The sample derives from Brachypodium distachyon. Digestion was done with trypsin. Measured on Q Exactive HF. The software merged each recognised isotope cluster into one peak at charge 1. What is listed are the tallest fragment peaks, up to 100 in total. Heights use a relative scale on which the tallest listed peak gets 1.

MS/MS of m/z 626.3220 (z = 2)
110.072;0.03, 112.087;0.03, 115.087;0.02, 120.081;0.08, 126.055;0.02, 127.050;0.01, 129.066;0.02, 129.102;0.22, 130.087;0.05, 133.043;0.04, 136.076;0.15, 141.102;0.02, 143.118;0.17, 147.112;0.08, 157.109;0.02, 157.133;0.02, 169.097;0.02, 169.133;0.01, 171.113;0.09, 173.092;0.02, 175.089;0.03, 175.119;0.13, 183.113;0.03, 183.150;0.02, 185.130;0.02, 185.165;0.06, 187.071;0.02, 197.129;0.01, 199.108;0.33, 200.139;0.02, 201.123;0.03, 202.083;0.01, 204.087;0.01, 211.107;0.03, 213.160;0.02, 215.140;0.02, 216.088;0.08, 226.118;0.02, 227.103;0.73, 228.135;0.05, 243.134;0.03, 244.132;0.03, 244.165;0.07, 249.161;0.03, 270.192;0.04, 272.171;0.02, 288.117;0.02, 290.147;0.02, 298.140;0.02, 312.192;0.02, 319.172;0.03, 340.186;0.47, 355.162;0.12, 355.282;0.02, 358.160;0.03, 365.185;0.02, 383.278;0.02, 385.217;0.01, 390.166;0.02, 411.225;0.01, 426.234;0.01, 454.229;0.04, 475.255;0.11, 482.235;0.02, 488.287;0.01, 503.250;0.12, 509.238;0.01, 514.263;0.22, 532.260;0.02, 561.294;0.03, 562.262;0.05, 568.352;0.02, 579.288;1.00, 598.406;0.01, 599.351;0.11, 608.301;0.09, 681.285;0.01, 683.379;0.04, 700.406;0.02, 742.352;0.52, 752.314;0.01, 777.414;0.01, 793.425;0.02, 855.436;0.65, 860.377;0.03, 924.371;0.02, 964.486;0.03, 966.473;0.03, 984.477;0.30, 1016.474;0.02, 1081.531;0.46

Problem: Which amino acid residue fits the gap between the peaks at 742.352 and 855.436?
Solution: The gap equals 113.084 and corresponds to leucine or isoleucine (L/I), which has a residue mass of 113.084.

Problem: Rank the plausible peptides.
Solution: VAPELYPYGSR
P(correct): 0.99

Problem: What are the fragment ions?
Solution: 112.087 Imm-R-17, 136.076 Imm-Y, 141.102 internal AP-28, 143.118 a2, 157.109 y1-18, 169.097 internal AP, 171.113 b2, 175.119 y1, 199.108 internal PE-28, 215.140 internal EL-28, 227.103 internal PE, 243.134 internal EL, 290.147 y5^2, 298.140 internal APE, 319.172 y3, 340.186 internal PEL, 411.225 internal APEL, 482.235 y4, 503.250 internal PELY, 532.260 y9-18^2, 562.262 y5-17, 579.288 y5, 742.352 y6, 855.436 y7, 966.473 y8-18, 984.477 y8, 1081.531 y9

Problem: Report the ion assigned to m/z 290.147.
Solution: The peak at m/z 290.147 comes from y5^2, that is, the last 5 residues (PYGSR), charge 2+.

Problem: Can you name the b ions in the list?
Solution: b2.

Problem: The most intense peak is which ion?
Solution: m/z 579.288 is labelled y5, which refers to the last 5 residues (PYGSR), charge 1+.